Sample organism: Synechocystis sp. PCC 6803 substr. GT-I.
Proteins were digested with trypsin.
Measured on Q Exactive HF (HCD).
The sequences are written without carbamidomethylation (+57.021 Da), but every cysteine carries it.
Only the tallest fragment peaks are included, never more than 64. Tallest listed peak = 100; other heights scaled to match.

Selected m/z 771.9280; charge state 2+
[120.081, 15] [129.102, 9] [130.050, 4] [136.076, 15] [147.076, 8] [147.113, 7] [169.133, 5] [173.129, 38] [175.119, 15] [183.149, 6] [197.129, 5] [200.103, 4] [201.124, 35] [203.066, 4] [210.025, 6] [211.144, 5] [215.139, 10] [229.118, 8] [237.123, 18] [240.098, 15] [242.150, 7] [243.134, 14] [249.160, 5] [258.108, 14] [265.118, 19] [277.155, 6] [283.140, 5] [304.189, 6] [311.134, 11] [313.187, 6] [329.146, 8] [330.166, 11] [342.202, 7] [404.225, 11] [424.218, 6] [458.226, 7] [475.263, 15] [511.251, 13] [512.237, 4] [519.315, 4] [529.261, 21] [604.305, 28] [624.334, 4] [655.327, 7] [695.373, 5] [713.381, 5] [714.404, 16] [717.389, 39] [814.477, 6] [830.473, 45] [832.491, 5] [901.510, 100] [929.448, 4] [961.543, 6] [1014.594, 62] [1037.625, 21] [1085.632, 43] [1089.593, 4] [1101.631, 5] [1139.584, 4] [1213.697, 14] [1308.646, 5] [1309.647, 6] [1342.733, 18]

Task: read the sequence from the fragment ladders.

The precursor m/z of 771.9280 at charge 2+ translates to a neutral mass of 1541.841 Da.

y ladder, starting at 19.018 for water plus a proton, read from the C-terminus:
y1 175.119: +156.101 = R
y? 404.225: +229.106 = a gap that may be Q + T (this step gives no order)
y? 475.263: +71.038 = A
y? 604.305: +129.042 = E
y? 717.389: +113.084 = L/I
y? 830.473: +113.084 = L/I
y? 901.510: +71.037 = A
y? 1014.594: +113.084 = L/I
y? 1085.632: +71.038 = A
y? 1213.697: +128.065 = Q
y? 1342.733: +129.036 = E
Spacing between the final y ion and MH+: 200.12 = a gap that may be L/I + S, or T + V (this step gives no order)

b series, reading in from the N-terminus, initial value a proton (1.007):
b2 201.124: +200.117 = a gap that may be L/I + S, or T + V (this step gives no order)
b3 330.166: +129.042 = E
b4 458.226: +128.060 = Q
b5 529.261: +71.035 = A
b7 713.381: +184.120 = a gap that may be A + L/I (this step gives no order)

Together the steps give {200.117}EQALALLEA{229.106}R, with each open stretch written as its mass. I and L are not distinguished.

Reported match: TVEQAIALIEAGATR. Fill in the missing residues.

The gap of 200.117 is TV, calculated 200.116.
The gap of 229.106 is GAT, calculated 229.106.
Its calculated mass is 1541.841 Da, and the precursor gives 1541.841.

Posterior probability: 0.99
Assigned peaks: 175.119 -> y(1), 404.225 -> y(4), 475.263 -> y(5), 604.305 -> y(6), 717.389 -> y(7), 830.473 -> y(8), 901.510 -> y(9), 1014.594 -> y(10), 1085.632 -> y(11), 1213.697 -> y(12), 1342.733 -> y(13), 201.124 -> b(2), 330.166 -> b(3), 458.226 -> b(4), 529.261 -> b(5), 713.381 -> b(7), 511.251 -> b(5)-18, 512.237 -> b(5)-17, 624.334 -> b(6)-18, 695.373 -> b(7)-18, 173.129 -> a(2), 200.103 -> QA internal, 215.139 -> IE-28 internal, 229.118 -> VE internal, 240.098 -> EQ-18 internal, 243.134 -> IE internal, 258.108 -> EQ internal, 311.134 -> EQA-18 internal, 313.187 -> QAI internal, 329.146 -> EQA internal